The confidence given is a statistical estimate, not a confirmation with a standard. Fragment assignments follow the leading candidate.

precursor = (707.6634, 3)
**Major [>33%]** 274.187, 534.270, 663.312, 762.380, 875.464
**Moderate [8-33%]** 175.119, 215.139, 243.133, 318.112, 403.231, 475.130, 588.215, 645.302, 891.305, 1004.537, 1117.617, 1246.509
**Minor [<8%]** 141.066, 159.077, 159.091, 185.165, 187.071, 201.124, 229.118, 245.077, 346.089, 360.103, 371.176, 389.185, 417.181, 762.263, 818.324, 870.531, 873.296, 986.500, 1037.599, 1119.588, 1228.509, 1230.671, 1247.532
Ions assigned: 175.119: y1 +R, 274.187: y2 +V, 403.231: y3 +E, 534.270: y4 +M, 663.312: y5 +E, 762.380: y6 +V, 875.464: y7 +L, 1230.671: y10 +ILE, 187.071: b2 +AD, 318.112: b3 +M, 417.181: b4 +V, 762.263: b7 +DDD, 891.305: b8 +E, 1246.509: b11 +ILE, 645.302: y5-H2O, 986.500: y8-H2O, 873.296: b8-H2O, 1228.509: b11-H2O, 159.077: a2, 389.185: a4, 201.124: int(VE-CO), 215.139: int(EI-CO), 229.118: int(VE), 243.133: int(EI), 245.077: int(DE), 346.089: int(DDD), 360.103: int(DDE), 475.130: int(DDDE)
Match: ADMVDDDEILELVEMEVR
Confidence: near certain, 99%
Alternative assignments: none found
PTMs: none
Theoretical neutral mass: 2119.9653 Da
Precursor error: +1.4 ppm
Matched intensity: 83%
Neutral mass: 2119.968 Da

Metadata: Digested with trypsin. Instrument used: Q Exactive. Fragmentation used: HCD.